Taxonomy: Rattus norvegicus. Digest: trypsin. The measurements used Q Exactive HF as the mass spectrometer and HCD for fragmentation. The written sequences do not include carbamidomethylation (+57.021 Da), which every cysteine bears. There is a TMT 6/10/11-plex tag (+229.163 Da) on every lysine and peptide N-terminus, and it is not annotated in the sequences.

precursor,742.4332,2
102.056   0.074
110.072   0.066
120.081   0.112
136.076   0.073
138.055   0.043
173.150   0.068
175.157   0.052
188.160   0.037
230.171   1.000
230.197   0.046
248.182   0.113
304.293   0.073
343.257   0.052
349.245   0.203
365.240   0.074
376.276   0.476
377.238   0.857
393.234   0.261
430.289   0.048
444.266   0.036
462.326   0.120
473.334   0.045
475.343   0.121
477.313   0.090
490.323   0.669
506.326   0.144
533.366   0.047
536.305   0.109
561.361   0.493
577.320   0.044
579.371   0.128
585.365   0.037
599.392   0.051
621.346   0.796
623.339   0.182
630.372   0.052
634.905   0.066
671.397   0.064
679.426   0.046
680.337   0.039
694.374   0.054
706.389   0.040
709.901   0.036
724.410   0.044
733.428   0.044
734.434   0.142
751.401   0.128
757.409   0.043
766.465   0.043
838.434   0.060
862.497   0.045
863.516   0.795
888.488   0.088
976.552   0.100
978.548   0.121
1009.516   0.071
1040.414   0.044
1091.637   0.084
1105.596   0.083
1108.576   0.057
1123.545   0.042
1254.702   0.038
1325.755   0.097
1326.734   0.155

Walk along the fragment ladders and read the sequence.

Precursor at m/z 742.4332 and 2+, hence neutral mass 1482.852 Da.

Series: y; read from: C-terminus; start: water plus a proton (19.018):
y1 376.276: +357.258 = K(+229.16)
y2 475.343: +99.067 = V
y4 679.426: +204.083 = a gap (could be F + G, in either order)
y5 766.465: +87.039 = S
y6 863.516: +97.051 = P
y7 978.548: +115.032 = D
y8 1091.637: +113.089 = L/I
MH+ exceeds the last y ion by 392.22, corresponding to Y with the terminal +229.16

Take a proton (1.007) as the start and read the b series from the N-terminus:
b1 393.234: +392.227 = Y with the terminal +229.16
b2 506.326: +113.092 = L/I
b3 621.346: +115.020 = D
b 1009.516: +388.170 = unidentified residues
b 1108.576: +99.060 = V
MH+ - H2O - last b ion: 357.27 = K(+229.16)

Sequence with mass gaps: YLDPS{204.083}VK. L stands for leucine or isoleucine, which have the same mass.

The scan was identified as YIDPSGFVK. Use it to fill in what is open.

Gap 204.083 -> GF (204.090)
Total: 1482.849 Da calculated, 1482.852 Da from the precursor.

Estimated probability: 99%
Matched peaks:
- 120.081: Imm-F
- 136.076: Imm-Y
- 230.171: cleaved tag
- 365.240: a1
- 376.276: y1
- 393.234: b1
- 475.343: y2
- 506.326: b2
- 621.346: b3
- 679.426: y4
- 733.428: prec-H2O^2+
- 766.465: y5
- 863.516: y6
- 978.548: y7
- 1009.516: b7
- 1091.637: y8
- 1108.576: b8